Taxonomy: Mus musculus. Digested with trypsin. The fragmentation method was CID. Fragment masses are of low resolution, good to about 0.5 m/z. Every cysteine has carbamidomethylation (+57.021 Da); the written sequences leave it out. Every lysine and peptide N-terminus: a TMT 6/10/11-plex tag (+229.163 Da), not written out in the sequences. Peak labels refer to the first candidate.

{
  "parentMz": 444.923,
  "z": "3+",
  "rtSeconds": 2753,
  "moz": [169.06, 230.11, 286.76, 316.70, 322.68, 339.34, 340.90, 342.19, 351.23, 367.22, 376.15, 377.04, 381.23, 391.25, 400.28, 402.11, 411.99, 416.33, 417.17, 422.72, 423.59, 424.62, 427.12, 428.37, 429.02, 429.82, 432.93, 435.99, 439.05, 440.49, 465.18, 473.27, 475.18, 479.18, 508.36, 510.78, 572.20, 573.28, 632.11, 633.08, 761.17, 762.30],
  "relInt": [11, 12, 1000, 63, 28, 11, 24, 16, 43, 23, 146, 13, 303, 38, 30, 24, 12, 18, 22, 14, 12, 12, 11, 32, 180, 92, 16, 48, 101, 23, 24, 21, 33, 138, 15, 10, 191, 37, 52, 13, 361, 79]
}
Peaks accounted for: 286.76 = y3 2+, 761.17 = b4, 381.23 = b4 2+, 572.20 = y3, 376.15 = y1, 439.05 = p-H2O 3+, 762.30 = b4 13C, 632.11 = b3, 351.23 = y4 2+, 573.28 = y3 13C, 475.18 = y2, 377.04 = y1 13C, 633.08 = b3 13C
Candidates, best first: {"ESWEPVK": 0.95}
Mods: only the fixed ones
Share of listed intensity explained: 71%
Bonds covered: 4 of 6
Order taken from the database: E1-W3